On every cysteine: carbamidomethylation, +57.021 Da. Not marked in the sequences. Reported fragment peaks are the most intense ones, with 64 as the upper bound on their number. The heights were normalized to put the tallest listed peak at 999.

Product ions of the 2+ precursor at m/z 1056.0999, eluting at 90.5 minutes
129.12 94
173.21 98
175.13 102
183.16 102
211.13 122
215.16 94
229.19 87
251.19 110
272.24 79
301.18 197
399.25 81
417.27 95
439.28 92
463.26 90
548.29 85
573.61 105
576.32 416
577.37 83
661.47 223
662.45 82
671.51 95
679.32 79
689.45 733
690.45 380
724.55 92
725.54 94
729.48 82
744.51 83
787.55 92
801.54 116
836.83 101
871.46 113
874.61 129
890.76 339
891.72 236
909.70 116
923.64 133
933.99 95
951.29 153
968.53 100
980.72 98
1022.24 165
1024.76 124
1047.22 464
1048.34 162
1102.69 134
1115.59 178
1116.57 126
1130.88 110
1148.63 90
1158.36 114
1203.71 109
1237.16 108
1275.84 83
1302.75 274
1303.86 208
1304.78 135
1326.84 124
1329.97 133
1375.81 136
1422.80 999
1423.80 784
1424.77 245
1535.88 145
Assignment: IPEVHIPEEPILQLASGLR
Posterior probability: 80%
Not ruled out: IPEVHIPEEPLLQLASGLR [10%]
I/L variants: identical fragment masses.
Precursor neutral mass: 2110.185 Da
Assigned peaks (top candidate): 1422.80 = y13 | 1423.80 = y13 M+1 | 689.45 = b6 | 1047.22 = p-H2O++ | 576.32 = b5 | 690.45 = b6 M+1 | 661.47 = a6 | 951.29 = y17++ | 1535.88 = y14 | 211.13 = b2 | 183.16 = a2 | 175.13 = y1 | 671.51 = b6-H2O | 439.28 = b4 | 548.29 = a5 | 577.37 = b5 M+1 | 744.51 = y7

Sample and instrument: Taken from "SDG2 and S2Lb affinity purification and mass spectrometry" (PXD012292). The sample material stems from Arabidopsis thaliana. Experimental condition: material: seedlings; time: 10 days old. For digestion, trypsin was used. Spectra from Orbitrap Fusion. Fragment m/z values are accurate only to about 0.5.